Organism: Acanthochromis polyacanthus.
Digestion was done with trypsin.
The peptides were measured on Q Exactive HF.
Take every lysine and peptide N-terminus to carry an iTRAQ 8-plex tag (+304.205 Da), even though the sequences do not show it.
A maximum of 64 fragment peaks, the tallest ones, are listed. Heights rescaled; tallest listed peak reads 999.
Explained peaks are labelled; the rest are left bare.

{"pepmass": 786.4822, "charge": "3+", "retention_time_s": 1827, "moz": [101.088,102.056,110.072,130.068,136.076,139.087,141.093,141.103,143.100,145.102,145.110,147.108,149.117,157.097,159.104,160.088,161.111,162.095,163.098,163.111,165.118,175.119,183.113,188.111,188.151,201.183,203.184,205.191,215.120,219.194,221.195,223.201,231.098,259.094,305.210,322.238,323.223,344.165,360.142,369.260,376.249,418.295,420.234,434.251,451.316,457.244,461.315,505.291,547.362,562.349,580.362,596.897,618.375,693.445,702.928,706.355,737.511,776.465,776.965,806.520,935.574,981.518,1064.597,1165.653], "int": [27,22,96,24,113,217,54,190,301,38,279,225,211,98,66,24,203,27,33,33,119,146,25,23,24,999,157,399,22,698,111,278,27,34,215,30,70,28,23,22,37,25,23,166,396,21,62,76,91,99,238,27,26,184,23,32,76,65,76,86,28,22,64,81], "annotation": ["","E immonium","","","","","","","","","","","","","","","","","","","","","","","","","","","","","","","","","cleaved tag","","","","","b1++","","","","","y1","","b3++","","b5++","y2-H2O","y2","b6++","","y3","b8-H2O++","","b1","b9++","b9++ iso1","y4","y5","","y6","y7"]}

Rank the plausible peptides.
KLATAVTEELLEK [0.99]

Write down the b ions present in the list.
b1, b3, b5, b6 and b9.